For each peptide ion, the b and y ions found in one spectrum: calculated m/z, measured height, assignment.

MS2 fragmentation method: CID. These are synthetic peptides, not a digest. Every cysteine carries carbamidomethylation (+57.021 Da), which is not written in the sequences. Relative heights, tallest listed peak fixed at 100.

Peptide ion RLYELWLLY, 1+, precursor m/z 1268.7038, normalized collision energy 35
433.256 4 b3
562.298 40 b4
675.382 12 b5
707.413 1 y5
861.462 21 b6
974.546 47 b7
999.519 1 y7
1087.630 100 b8

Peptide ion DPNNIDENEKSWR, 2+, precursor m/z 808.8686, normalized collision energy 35
327.130 1 b3
361.198 1 y2
441.173 1 b4
448.230 3 y3
474.730 1 y7^2+
532.244 1 y8^2+
554.257 3 b5
576.325 2 y4
588.786 1 y9^2+
628.773 1 b11^2+
645.807 3 y10^2+
669.284 2 b6
702.829 8 y11^2+
705.368 1 y5
721.813 1 b12^2+
751.355 100 y12^2+
798.326 1 b7
819.411 2 y6
912.369 1 b8
948.453 5 y7
1041.412 1 b9
1063.480 8 y8
1169.507 1 b10
1176.564 2 y9
1256.539 1 b11
1290.607 2 y10
1404.650 1 y11
1442.618 1 b12

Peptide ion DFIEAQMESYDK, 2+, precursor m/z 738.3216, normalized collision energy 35
262.140 8 y2
263.103 28 b2
376.187 22 b3
425.203 15 y3
486.211 1 y8^2+
505.229 26 b4
512.235 58 y4
550.732 6 y9^2+
576.266 30 b5
607.274 49 y10^2+
641.278 28 y5
680.808 8 y11^2+
704.325 23 b6
772.318 39 y6
835.365 28 b7
900.377 45 y7
964.408 37 b8
971.414 62 y8
1051.440 15 b9
1100.456 100 y9
1213.541 25 y10
1214.503 19 b10
1329.530 14 b11

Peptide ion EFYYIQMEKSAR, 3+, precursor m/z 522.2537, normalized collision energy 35
167.098 1 y3^2+
175.119 1 y1
231.145 4 y4^2+
246.156 1 y2
277.118 2 b2
295.666 1 y5^2+
333.188 2 y3
361.187 9 y6^2+
425.216 100 y7^2+
440.182 2 b3
461.283 1 y4
481.758 82 y8^2+
563.290 47 y9^2+
590.326 1 y5
603.245 1 b4
644.821 30 y10^2+
660.302 1 b10^2+
695.821 1 b11^2+
716.329 1 b5
718.356 1 y11^2+
721.366 1 y6
844.388 1 b6
849.425 1 y7
975.428 1 b7
1104.471 1 b8
1232.566 1 b9

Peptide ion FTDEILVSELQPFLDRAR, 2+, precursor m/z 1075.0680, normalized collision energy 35
364.150 1 b3
402.257 14 y3
493.193 4 b4
517.284 1 y4
558.320 5 y9^2+
606.277 3 b5
622.841 1 y10^2+
630.368 1 y5
666.357 4 y11^2+
715.891 3 y12^2+
719.361 4 b6
772.433 5 y13^2+
777.437 1 y6
818.429 4 b7
828.975 24 y14^2+
874.489 7 y7
893.497 100 y15^2+
905.461 1 b8
951.010 11 y16^2+
952.494 2 b16^2+
988.012 1 b17^2+
1001.534 3 y17^2+
1002.548 2 y8
1115.632 6 y9
1147.588 2 b10
1244.675 1 y10
1275.647 3 b11
1331.707 5 y11
1372.699 1 b12
1430.775 2 y12
1519.768 1 b13
1543.859 1 y13
1632.852 1 b14
1656.943 1 y14
1747.879 1 b15
1901.013 1 y16
1903.980 2 b16
1975.017 3 b17

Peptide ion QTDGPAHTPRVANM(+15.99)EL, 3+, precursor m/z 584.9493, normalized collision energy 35
230.114 6 b2
261.145 8 y2
345.140 14 b3
354.159 3 b7^2+
402.162 1 b4
404.683 4 b8^2+
408.180 8 y3
453.209 4 b9^2+
473.245 7 y8^2+
522.223 16 y4
523.769 18 y9^2+
531.260 5 b10^2+
570.252 9 b6
592.298 4 y10^2+
593.260 2 y5
616.313 5 b12^2+
673.334 5 b13^2+
676.343 4 y12^2+
692.328 4 y6
704.854 31 y13^2+
707.311 1 b7
746.852 36 b14^2+
762.367 57 y14^2+
811.373 100 b15^2+
812.891 25 y15^2+
848.429 1 y7
905.411 1 b9
945.482 23 y8
1046.530 7 y9
1345.661 1 b13